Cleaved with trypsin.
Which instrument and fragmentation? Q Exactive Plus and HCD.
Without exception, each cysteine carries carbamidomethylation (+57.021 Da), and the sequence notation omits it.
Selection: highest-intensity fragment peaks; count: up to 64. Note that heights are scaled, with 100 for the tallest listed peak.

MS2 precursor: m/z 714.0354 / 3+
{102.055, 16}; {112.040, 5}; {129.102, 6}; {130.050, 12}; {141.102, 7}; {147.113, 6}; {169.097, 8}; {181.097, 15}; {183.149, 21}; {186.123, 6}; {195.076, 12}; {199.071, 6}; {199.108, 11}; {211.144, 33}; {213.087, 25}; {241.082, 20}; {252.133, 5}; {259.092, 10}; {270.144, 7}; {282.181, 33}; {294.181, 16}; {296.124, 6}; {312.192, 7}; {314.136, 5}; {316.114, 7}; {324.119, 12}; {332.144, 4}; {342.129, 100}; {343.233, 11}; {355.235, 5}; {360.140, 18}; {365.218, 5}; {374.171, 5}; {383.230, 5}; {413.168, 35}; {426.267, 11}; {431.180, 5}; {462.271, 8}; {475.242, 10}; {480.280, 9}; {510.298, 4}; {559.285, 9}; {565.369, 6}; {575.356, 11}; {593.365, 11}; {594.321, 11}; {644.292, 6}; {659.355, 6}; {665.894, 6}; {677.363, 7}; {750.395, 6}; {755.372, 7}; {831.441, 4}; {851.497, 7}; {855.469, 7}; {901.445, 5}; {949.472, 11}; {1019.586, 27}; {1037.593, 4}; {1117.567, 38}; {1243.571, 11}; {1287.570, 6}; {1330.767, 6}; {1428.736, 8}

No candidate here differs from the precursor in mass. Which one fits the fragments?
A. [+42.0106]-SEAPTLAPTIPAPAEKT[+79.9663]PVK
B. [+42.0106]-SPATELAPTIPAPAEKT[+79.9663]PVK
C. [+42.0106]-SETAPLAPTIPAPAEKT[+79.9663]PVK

It's C: [+42.0106]-SETAPLAPTIPAPAEKT[+79.9663]PVK.

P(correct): 99%
Marked peaks:
m/z 102.055: a1
m/z 129.102: y1-H2O
m/z 130.050: b1
m/z 141.102: int. AP-CO
m/z 147.113: y1
m/z 169.097: int. AP
m/z 181.097: int. PT-H2O
m/z 183.149: int. PL-CO
m/z 199.108: int. PT
m/z 211.144: int. PL
m/z 241.082: b2-H2O
m/z 252.133: int. TAP-H2O
m/z 259.092: b2
m/z 270.144: int. TAP
m/z 282.181: int. APL
m/z 294.181: int. PTI-H2O
m/z 312.192: int. PTI
m/z 332.144: a3
m/z 342.129: b3-H2O
m/z 343.233: y3
m/z 360.140: b3
m/z 383.230: int. TAPL
m/z 413.168: b4-H2O
m/z 426.267: y4-H3PO4
m/z 431.180: b4
m/z 475.242: y8++
m/z 480.280: int. PLAPT
m/z 510.298: y10-H3PO4++
m/z 559.285: y10++
m/z 593.365: int. PLAPTI
m/z 594.321: y17+++
m/z 665.894: y13-H3PO4++
m/z 750.395: y14++
m/z 851.497: y8-H3PO4
m/z 855.469: y16++
m/z 949.472: y8
m/z 1019.586: y10-H3PO4
m/z 1117.567: y10
m/z 1330.767: y13-H3PO4
m/z 1428.736: y13